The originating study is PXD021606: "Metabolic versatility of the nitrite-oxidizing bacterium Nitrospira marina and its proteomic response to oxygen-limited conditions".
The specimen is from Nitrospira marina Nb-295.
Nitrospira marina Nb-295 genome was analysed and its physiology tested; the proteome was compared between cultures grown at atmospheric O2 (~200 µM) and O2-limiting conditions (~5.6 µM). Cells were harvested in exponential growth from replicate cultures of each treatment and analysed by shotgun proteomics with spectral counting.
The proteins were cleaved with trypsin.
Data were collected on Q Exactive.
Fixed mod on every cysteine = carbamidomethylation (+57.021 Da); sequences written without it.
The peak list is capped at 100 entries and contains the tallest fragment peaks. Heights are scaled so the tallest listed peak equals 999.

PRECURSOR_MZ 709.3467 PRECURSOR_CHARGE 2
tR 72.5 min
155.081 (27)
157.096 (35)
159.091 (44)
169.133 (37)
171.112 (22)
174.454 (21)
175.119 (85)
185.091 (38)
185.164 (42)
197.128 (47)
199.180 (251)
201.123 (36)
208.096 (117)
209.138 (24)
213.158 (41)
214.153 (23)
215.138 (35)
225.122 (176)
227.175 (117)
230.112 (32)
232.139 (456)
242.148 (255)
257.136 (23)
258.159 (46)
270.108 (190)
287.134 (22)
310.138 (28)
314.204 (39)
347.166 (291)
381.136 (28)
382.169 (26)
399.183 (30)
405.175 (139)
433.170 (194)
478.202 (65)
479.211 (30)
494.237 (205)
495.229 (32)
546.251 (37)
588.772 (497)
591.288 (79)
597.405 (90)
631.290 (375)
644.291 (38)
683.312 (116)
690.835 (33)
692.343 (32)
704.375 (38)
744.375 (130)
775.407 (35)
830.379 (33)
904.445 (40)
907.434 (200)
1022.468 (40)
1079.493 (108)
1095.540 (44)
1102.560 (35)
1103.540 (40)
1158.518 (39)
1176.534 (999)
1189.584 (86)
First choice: LQPGDYIHFN[Deamidated]GR
Assignment confidence: firm
Mods: deamidation on N10
Molecular formula: C64H92N18O19
Error: +0.2 ppm
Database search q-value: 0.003
Marked peaks: 155.081 is int PG; 175.119 is y1; 214.153 is a2; 225.122 is b2-NH3; 232.139 is y2; 242.148 is b2; 270.108 is int PGD; 347.166 is y3; 433.170 is int PGDY; 494.237 is y4; 546.251 is int PGDYI; 588.772 is y10^2; 631.290 is y5; 644.291 is y11-NH3^2; 683.312 is int PGDYIH; 744.375 is y6; 907.434 is y7; 1022.468 is y8; 1079.493 is y9; 1158.518 is y10-H2O; 1176.534 is y10